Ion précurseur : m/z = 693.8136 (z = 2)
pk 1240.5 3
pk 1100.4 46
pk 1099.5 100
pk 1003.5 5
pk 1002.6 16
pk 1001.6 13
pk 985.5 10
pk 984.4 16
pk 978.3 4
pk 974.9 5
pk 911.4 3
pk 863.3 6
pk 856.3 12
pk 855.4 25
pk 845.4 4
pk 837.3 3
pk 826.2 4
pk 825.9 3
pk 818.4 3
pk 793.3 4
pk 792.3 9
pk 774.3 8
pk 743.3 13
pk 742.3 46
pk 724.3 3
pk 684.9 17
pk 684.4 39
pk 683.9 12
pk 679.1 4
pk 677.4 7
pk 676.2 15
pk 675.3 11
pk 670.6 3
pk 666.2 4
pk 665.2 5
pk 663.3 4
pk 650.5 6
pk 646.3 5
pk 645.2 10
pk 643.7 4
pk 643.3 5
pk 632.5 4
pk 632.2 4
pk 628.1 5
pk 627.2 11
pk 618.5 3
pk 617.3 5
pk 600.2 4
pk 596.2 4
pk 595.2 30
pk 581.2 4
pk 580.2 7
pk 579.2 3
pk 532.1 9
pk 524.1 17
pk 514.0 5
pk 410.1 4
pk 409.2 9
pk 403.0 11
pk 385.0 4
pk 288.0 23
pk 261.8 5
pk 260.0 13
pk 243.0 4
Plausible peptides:
* TWDELFADFDK [confident, 99%]
Mods: none
Calculated monoisotopic mass: 1385.6139 Da
Error: -0.9 ppm
Matched intensity: 73%
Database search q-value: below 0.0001
Order not fixed by the main ion series: F9-D10
Fragment assignments: 260.0 [a2]; 288.0 [b2]; 385.0 [b3-H2O]; 403.0 [b3]; 409.2 [y3]; 514.0 [b4-H2O]; 524.1 [y4]; 532.1 [b4]; 595.2 [y5]; 596.2 [y5 M+1]; 617.3 [a5]; 627.2 [b5-H2O]; 628.1 [b5-H2O M+1]; 643.3 [y10^2]; 645.2 [b5]; 646.3 [b5 M+1]; 684.4 [prec-H2O^2]; 724.3 [y6-H2O]; 742.3 [y6]; 743.3 [y6 M+1]; 774.3 [b6-H2O]; 792.3 [b6]; 793.3 [b6 M+1]; 837.3 [y7-H2O]; 845.4 [b7-H2O]; 855.4 [y7]; 856.3 [y7 M+1]; 863.3 [b7]; 978.3 [b8]; 984.4 [y8]; 985.5 [y8 M+1]; 1099.5 [y9]; 1100.4 [y9 M+1]; 1240.5 [b10]

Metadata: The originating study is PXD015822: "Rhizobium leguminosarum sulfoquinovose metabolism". The sample originates from Rhizobium cf. leguminosarum. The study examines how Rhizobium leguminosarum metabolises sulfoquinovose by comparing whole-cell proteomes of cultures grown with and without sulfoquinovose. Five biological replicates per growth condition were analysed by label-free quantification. Whole-cell lysates in SDS buffer, acetone precipitation, urea/thiourea resuspension, TCEP reduction, chloroacetamide alkylation, overnight trypsin digestion, C18 StageTip cleanup; label-free DDA on LTQ Orbitrap Elite. Sample details: material: whole cell lysate; treatment: sulfoquinovose. Digestion enzyme: trypsin. Tandem mass spectra were obtained on LTQ Orbitrap Elite by means of CID fragmentation. MS2 resolution: low (0.5 m/z tolerance).